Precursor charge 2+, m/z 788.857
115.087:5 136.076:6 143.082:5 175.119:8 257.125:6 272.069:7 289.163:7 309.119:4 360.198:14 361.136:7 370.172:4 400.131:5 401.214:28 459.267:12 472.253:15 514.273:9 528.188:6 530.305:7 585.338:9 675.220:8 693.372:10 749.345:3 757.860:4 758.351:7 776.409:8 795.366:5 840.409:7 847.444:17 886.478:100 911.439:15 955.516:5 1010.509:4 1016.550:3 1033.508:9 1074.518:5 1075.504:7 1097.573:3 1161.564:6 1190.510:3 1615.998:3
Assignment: AASGTDYAM(ox)YAVANR
Match confidence: very high
Mods: oxidation on M9 | Explained intensity: 36% | From protein: NAD-specific glutamate dehydrogenase (gdhB, Q9HZE0) | Location: 1590-1604 | Neutral mass: 1575.699 Da
Labelled peaks: {"115.087": "a2+", "136.076": "imm(Y)", "143.082": "b2+", "175.119": "y1+", "289.163": "y2+", "360.198": "y3+", "361.136": "internal SGTD", "370.172": "b5-H2O+", "459.267": "y4+", "530.305": "y5+", "693.372": "y6+", "776.409": "y7-CH4SO+", "840.409": "y7+", "847.444": "y8-CH4SO+", "911.439": "y8+", "1010.509": "y9-CH4SO+", "1074.518": "y9+"}

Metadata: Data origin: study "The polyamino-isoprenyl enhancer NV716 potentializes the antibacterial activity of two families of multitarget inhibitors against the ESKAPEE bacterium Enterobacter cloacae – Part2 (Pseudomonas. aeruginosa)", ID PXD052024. Species sampled: Pseudomonas aeruginosa BWHPSA046. The sample: strain: PAO1; material: total cell lysate; extract: streptavidin enrichment of desthiobiotin-clicked proteins. Peptides were generated by digestion with trypsin. MS/MS acquired on Q Exactive Plus. These are deconvoluted peaks, so an ion of higher charge, the precursor included, can appear at its 1+ m/z.